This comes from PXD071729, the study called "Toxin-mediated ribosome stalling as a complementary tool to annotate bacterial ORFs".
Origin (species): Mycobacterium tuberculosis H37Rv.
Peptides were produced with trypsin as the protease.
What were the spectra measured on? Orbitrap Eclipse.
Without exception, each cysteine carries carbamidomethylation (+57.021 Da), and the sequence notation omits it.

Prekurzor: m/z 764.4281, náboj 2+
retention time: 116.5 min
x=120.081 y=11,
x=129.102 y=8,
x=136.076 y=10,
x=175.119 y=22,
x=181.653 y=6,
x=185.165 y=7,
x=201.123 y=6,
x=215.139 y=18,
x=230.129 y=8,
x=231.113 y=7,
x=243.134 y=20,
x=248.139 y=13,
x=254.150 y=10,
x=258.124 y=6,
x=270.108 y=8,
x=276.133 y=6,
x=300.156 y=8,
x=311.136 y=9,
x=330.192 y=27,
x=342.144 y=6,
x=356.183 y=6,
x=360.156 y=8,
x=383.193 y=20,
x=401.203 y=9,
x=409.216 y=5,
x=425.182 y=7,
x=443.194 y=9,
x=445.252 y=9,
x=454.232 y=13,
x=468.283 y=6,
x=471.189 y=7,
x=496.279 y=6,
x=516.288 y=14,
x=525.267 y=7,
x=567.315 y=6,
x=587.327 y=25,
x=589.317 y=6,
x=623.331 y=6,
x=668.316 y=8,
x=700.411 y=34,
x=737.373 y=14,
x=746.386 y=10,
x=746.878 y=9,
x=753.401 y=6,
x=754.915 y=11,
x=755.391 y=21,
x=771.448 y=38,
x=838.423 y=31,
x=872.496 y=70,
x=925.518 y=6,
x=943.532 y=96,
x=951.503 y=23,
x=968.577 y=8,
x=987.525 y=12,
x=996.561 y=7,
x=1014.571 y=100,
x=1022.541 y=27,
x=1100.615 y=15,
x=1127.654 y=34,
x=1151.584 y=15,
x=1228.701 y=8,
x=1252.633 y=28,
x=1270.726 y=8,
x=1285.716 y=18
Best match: LEGTLAATALAAAAGAR (0.99)
Modified residues: none | Formula: C65H114N20O22 | Precursor error: -0.0 ppm | Share of listed intensity explained: 55% | Bonds covered: 12 of 16 | Protein match: Inactive dihydropteroate synthase 2 (folP2, P9WNC9) | Observed mass: 1526.842 Da
Interpreted peaks: 175.119 [y1], 215.139 [a2], 243.134 [b2], 300.156 [b3], 383.193 [b4-H2O], 401.203 [b4], 445.252 [y5], 496.279 [b5-H2O], 516.288 [y6], 567.315 [b6-H2O], 587.327 [y7], 700.411 [y8], 771.448 [y9], 872.496 [y10], 925.518 [y11-H2O], 943.532 [y11], 996.561 [y12-H2O], 1014.571 [y12], 1127.654 [y13], 1228.701 [y14], 1285.716 [y15]